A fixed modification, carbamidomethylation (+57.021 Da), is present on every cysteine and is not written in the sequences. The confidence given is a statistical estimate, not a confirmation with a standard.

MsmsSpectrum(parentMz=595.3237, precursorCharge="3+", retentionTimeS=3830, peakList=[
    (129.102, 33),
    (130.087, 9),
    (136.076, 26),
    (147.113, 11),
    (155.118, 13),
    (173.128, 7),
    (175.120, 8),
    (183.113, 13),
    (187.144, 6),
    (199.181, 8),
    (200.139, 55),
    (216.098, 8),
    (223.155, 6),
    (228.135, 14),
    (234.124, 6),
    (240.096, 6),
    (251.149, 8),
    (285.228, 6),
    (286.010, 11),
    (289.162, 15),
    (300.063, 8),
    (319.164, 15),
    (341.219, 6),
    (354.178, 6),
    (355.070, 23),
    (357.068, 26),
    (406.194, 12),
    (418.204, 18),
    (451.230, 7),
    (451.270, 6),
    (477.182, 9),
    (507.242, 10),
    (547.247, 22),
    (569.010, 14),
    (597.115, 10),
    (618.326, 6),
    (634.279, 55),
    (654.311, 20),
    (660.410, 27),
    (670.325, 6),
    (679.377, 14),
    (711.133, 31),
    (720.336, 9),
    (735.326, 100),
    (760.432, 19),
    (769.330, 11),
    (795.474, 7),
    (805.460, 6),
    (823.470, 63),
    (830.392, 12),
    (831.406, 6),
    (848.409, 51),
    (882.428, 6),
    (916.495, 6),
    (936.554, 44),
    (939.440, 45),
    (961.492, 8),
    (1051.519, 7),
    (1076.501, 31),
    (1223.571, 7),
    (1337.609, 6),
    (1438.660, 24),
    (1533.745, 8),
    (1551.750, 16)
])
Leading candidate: KFLASLYILTSEEGGR (secure, 99%)
Monoisotopic mass: 1782.9516 Da
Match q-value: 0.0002
From protein: Elongation factor Tu (TUF1, Q5ABC3)
Species: Candida albicans
Neutral mass: 1782.949 Da
Labelled peaks:
  136.076 Y immonium
  175.120 y1
  289.162 y3
  418.204 y4
  547.247 y5
  634.279 y6
  660.410 b6
  735.326 y7
  795.474 a7
  805.460 b7-H2O
  823.470 b7
  830.392 y8-H2O
  848.409 y8
  936.554 b8
  961.492 y9

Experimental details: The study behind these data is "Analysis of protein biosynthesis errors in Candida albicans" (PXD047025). The sample originates from Candida albicans. Recorded for this sample: strain: T0; genotype: wild type; material: cells; medium: YPD; time: exponential phase (OD 1.0-1.5). Proteins were cut into peptides with trypsin. Analysis was carried out on Q Exactive.